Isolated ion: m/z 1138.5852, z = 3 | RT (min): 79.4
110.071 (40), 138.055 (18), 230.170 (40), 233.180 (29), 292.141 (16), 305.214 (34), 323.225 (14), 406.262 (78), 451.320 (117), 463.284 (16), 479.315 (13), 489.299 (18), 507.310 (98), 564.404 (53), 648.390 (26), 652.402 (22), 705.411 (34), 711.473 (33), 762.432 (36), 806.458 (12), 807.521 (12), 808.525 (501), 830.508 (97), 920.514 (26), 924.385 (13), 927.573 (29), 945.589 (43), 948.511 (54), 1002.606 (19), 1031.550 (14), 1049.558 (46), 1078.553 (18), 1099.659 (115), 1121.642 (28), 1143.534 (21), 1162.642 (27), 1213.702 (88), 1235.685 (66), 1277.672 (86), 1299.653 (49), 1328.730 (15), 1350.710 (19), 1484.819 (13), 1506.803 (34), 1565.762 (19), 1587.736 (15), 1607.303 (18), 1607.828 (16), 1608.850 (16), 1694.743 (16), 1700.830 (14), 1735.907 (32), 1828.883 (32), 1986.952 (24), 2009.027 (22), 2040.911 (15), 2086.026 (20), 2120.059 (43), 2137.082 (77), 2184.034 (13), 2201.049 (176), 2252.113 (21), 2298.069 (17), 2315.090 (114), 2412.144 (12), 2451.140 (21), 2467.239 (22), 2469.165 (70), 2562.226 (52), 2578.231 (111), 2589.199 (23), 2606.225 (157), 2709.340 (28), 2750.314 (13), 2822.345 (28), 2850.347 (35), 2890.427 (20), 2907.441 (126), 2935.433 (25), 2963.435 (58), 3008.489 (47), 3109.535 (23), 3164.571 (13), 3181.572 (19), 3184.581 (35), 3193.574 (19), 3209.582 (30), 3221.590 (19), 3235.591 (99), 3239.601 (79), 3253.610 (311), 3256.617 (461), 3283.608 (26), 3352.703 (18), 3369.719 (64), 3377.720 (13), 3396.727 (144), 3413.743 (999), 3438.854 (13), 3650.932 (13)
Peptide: none found

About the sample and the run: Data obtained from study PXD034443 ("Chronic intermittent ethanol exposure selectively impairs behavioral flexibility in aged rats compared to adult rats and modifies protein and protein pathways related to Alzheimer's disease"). The sample analysed here came from Rattus norvegicus. The sample: material: hippocampus; time: aged (70 weeks old at start); tmt mix: ethanol gavage and water gavage rats; fraction: 6. Peptides were produced with trypsin as the protease. Spectra from Q Exactive HF.